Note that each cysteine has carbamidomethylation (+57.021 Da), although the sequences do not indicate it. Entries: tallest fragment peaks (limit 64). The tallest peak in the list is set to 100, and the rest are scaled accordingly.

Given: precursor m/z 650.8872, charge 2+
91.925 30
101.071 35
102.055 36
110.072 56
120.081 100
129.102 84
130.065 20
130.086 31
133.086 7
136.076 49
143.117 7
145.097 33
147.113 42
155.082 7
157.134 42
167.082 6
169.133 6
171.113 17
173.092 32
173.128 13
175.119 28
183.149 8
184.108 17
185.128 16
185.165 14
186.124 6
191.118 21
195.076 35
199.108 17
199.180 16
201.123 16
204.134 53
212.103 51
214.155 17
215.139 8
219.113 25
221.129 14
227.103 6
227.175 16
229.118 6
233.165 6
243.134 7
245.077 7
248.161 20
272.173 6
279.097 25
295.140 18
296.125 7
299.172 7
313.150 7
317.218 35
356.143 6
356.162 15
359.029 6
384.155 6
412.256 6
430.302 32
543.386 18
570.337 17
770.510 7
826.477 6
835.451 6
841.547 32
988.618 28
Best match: NPTFANIILLGK, 99%
Modifications: none
Formula: C61H101N15O16
Monoisotopic mass: 1299.7551 Da
Intensity explained: 45%
Bonds covered: 9 of 11
Protein match: Pyruvate/ketoisovalerate oxidoreductase, catalytic domain-containing protein (Cthe_0864, A3DDR9)
Residues: 124-135
Taxon: Acetivibrio thermocellus
Observed mass: 1299.760 Da
Peptide ends: one end was not made by the enzyme
Identified fragments: 147.113 (y(1)), 204.134 (y(2)), 317.218 (y(3)), 430.302 (y(4)), 543.386 (y(5)), 770.510 (y(7)), 841.547 (y(8)), 988.618 (y(9)), 212.103 (b(2)), 313.150 (b(3)), 129.102 (y(1)-18), 130.086 (y(1)-17), 186.124 (y(2)-18), 195.076 (b(2)-17), 295.140 (b(3)-18), 296.125 (b(3)-17), 184.108 (a(2)), 299.172 (ANI internal), 412.256 (ANII internal), 120.081 (F immonium)

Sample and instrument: The sample was digested using trypsin. Setup: Q Exactive, HCD.